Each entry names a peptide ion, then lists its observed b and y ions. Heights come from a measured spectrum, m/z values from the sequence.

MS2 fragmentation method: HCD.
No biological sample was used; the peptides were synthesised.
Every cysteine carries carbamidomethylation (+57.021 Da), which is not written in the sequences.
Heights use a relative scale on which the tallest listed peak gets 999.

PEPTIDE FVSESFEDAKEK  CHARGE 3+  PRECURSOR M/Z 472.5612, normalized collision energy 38
147.113[799] [y1]
238.147[95] [y4(2+)]
247.144[429] [b2]
276.155[380] [y2]
404.250[396] [y3]
433.716[92] [y7(2+)]
475.287[667] [y4]
477.232[246] [y8(2+)]
590.314[746] [y5]
719.357[910] [y6]
866.425[530] [y7]
953.457[999] [y8]
1082.500[131] [y9]

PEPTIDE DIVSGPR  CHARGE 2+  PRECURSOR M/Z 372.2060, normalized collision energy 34
175.119[71] [y1]
229.118[213] [b2]
272.172[33] [y2]
328.187[3] [b3]
329.193[137] [y3]
416.225[705] [y4]
515.294[999] [y5]

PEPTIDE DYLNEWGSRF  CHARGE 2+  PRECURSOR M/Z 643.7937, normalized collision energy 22
166.086[87] [y1]
279.098[747] [b2]
322.187[64] [y2]
392.182[292] [b3]
409.219[107] [y3]
448.206[26] [y7(2+)]
466.241[638] [y4]
504.749[326] [y8(2+)]
506.225[109] [b4]
561.254[165] [b9(2+)]
586.280[42] [y9(2+)]
635.267[666] [b5]
652.320[782] [y5]
781.363[398] [y6]
821.346[122] [b6]
878.368[106] [b7]
895.406[999] [y7]
965.400[18] [b8]
1008.490[467] [y8]
1121.501[71] [b9]

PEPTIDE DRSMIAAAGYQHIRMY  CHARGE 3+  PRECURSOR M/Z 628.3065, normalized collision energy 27
182.081[999] [y1]
272.135[46] [b2]
313.122[50] [y2]
337.668[46] [b6(2+)]
360.187[83] [y5(2+)]
373.187[59] [b7(2+)]
408.705[89] [b8(2+)]
437.216[57] [b9(2+)]
469.223[156] [y3]
505.747[108] [y7(2+)]
534.258[249] [y8(2+)]
569.777[127] [y9(2+)]
582.307[248] [y4]
603.292[129] [b5]
605.295[102] [y10(2+)]
651.306[212] [b12(2+)]
674.329[148] [b6]
707.848[93] [b13(2+)]
719.366[347] [y5]
745.366[235] [b7]
785.899[67] [b14(2+)]
816.403[182] [b8]
847.424[183] [y6]
851.419[215] [b15(2+)]
873.425[221] [b9]
1036.488[105] [b10]
1067.509[96] [y8]
1164.547[70] [b11]

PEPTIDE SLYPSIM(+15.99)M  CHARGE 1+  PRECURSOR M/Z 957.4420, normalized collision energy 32
150.058[7] [y1]
201.123[145] [b2]
297.094[610] [y2]
364.187[128] [b3]
410.178[249] [y3]
461.239[64] [b4]
497.210[58] [y4]
548.271[24] [b5]
594.263[999] [y5]
661.356[19] [b6]
757.326[125] [y6]
808.391[6] [b7]